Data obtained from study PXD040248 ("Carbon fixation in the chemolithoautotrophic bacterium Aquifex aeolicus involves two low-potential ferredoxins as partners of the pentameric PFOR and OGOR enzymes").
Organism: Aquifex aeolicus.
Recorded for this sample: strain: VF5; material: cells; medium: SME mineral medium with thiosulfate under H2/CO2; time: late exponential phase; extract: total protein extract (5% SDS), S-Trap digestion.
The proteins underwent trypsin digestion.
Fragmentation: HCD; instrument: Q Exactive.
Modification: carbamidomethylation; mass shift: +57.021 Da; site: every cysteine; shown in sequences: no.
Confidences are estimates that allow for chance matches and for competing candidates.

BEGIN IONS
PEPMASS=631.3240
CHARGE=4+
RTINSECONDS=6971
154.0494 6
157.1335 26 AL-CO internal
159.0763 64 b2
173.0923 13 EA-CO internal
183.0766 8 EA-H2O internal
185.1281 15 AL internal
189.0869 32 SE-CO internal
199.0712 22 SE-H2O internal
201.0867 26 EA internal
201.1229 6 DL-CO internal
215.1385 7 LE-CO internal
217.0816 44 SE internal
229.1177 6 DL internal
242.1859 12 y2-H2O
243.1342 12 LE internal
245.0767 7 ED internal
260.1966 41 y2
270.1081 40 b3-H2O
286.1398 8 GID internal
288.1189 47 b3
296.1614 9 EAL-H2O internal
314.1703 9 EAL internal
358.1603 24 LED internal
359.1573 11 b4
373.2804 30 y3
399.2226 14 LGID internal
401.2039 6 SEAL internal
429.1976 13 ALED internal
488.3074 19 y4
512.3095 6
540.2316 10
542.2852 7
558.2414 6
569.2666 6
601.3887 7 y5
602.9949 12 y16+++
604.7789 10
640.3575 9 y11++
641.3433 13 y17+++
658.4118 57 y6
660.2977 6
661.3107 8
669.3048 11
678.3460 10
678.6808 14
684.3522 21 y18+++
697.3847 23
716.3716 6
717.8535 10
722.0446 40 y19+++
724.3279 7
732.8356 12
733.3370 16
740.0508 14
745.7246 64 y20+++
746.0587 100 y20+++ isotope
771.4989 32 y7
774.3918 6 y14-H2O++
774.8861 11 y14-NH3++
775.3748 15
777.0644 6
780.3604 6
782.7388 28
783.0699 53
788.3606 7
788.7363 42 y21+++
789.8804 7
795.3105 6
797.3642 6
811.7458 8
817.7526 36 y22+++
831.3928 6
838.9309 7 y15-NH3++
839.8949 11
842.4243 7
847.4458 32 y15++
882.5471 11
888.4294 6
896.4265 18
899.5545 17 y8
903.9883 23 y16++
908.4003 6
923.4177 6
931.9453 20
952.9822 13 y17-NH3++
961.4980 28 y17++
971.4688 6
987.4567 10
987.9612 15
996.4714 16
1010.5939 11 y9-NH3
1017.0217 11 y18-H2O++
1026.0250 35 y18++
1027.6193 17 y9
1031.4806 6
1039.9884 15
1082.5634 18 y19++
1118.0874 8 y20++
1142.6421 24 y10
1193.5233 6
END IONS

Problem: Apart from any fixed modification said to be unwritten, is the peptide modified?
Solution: No modification to report.

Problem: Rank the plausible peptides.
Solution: ASEALEDLKGDNHDQQLGIDIIK
Confidence: 99%

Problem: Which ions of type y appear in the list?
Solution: y2, y3, y4, y5, y6, y7, y8, y9, y10, y11, y15, y16, y17, y18, y19, y20, y21 and y22.